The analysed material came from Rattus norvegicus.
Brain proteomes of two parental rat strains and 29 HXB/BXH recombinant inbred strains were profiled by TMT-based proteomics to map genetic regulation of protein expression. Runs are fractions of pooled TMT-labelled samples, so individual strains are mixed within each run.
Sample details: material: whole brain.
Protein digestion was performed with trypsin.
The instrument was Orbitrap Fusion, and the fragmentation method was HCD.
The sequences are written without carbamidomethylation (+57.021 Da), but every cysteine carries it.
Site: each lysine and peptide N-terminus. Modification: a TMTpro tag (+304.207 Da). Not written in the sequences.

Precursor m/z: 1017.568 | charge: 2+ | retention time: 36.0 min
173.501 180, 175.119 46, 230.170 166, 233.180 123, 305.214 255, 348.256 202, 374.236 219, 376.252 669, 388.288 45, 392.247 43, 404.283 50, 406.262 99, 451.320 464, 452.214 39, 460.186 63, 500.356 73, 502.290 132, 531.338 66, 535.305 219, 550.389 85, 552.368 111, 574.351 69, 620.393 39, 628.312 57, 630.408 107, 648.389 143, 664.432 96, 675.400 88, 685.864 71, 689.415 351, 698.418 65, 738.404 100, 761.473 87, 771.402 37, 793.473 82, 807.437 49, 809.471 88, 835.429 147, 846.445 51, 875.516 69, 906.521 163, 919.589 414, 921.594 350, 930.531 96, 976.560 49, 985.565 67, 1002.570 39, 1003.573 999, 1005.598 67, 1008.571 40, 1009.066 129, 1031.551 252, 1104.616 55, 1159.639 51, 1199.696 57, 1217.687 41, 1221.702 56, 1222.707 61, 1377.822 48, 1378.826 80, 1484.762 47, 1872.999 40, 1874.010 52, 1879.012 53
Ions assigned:
- whole tag, 305.214
- a1, 348.256
- b1, 376.252
- y1, 451.320
- int. PPEQ, 452.214
- int. PTTC, 460.186
- y6²⁺, 502.290
- y2, 552.368
- b3, 574.351
- b4, 675.400
- a5, 807.437
- y4, 809.471
- b5, 835.429
- y5, 906.521
- y6-H2O, 985.565
- y6, 1003.573
- b7, 1031.551
- y8, 1199.696
Peptide: APTTCPVPPEQTK, probability 90%
Chemical formula: C77[13C]14H150N18[15N]4O27S
Matched intensity: 46%
Bonds covered: 9 of 12
Protein: Serine/threonine-protein kinase MRCK alpha (Cdc42bpa, O54874)
Species: Rattus norvegicus